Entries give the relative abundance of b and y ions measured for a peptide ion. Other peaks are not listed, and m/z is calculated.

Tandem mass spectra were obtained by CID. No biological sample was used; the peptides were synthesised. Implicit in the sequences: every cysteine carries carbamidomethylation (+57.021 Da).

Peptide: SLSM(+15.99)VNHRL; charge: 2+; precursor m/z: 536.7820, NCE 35
201.123: 7% <b2>
270.156: 5% <y4^2>
288.155: 16% <b3>
288.203: 16% <y2>
319.690: 1% <y5^2>
393.184: 11% <b7^2>
393.208: 11% <y6^2>
425.262: 19% <y3>
435.191: 4% <b4>
436.724: 100% <y7^2>
471.235: 36% <b8^2>
493.266: 8% <y8^2>
539.305: 3% <y4>
638.373: 22% <y5>
648.302: 2% <b6>
785.361: 14% <b7>
785.409: 14% <y6>
872.441: 21% <y7>
941.462: 1% <b8>
985.525: 1% <y8>

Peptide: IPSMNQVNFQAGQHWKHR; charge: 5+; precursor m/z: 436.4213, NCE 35
147.429: 1% <y3^3>
175.119: 2% <y1>
211.144: 1% <b2>
255.142: 1% <y5^3>
298.176: 2% <b3>
312.178: 1% <y2>
316.835: 1% <y7^3>
340.514: 1% <y8^3>
382.209: 3% <y5^2>
383.200: 3% <y9^3>
429.217: 5% <b4>
432.223: 1% <y10^3>
440.273: 1% <y3>
446.238: 1% <y6^2>
470.238: 100% <y11^3>
474.749: 5% <y7^2>
503.260: 28% <y12^3>
510.268: 14% <y8^2>
543.260: 5% <b5>
545.947: 4% <y13^3>
574.297: 4% <y9^2>
583.961: 2% <y14^3>
626.352: 1% <y4>
627.641: 1% <y15^3>
647.831: 1% <y10^2>
656.652: 1% <y16^3>
668.660: 1% <b17^3>
671.318: 12% <b6>
704.853: 1% <y11^2>
754.387: 1% <y12^2>
763.411: 1% <y5>
770.387: 1% <b7>
776.870: 1% <b14^2>
818.416: 1% <y13^2>
884.429: 1% <b8>
891.470: 1% <y6>
948.491: 1% <y7>
984.474: 1% <y16^2>

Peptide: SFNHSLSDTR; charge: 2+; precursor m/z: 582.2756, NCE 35
175.119: 1% <y1>
235.108: 1% <b2>
276.167: 63% <y2>
287.124: 1% <b5^2>
296.158: 1% <y5^2>
339.674: 1% <y6^2>
349.151: 1% <b3>
387.182: 1% <b7^2>
391.194: 3% <y3>
408.204: 3% <y7^2>
444.696: 4% <b8^2>
465.225: 9% <y8^2>
478.226: 5% <y4>
486.210: 6% <b4>
495.220: 1% <b9^2>
538.760: 1% <y9^2>
573.242: 100% <b5>
591.310: 5% <y5>
678.342: 17% <y6>
686.326: 6% <b6>
773.358: 2% <b7>
815.401: 10% <y7>
888.385: 79% <b8>
929.444: 2% <y8>
989.432: 1% <b9>